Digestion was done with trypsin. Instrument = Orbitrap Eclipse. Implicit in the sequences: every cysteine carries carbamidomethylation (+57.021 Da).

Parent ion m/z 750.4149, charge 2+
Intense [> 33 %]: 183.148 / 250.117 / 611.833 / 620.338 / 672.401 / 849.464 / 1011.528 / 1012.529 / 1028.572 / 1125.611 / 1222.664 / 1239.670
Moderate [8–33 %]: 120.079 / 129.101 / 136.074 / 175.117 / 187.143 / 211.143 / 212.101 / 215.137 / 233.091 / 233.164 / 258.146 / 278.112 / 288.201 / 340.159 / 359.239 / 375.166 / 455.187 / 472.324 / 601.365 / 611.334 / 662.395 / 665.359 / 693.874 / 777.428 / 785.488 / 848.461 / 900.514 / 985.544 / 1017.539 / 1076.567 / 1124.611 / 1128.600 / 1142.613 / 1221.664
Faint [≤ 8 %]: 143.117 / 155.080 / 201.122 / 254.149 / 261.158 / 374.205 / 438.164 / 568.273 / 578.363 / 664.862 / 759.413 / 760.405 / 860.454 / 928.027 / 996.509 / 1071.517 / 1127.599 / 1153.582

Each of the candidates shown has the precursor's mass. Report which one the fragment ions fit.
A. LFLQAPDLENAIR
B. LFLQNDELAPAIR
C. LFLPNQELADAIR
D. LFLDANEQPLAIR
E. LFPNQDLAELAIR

Choose E, LFPNQDLAELAIR. Number of matched b and y ions: 7 for A, 7 for B, 7 for C, 8 for D and 14 for E.

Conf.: 99%
Ions assigned: F immonium = 120.079; y1 = 175.117; int. PN = 212.101; a2 = 233.164; b2 = 261.158; y2 = 288.201; int. PNQ = 340.159; y3 = 359.239; int. PNQD = 455.187; y4 = 472.324; int. PNQDL = 568.273; y5 = 601.365; y11-H2O^2 = 611.334; y11^2 = 620.338; y6 = 672.401; y12^2 = 693.874; y7 = 785.488; y8 = 900.514; y9 = 1028.572; y10-H2O = 1124.611; y10 = 1142.613; y11-H2O = 1221.664; y11 = 1239.670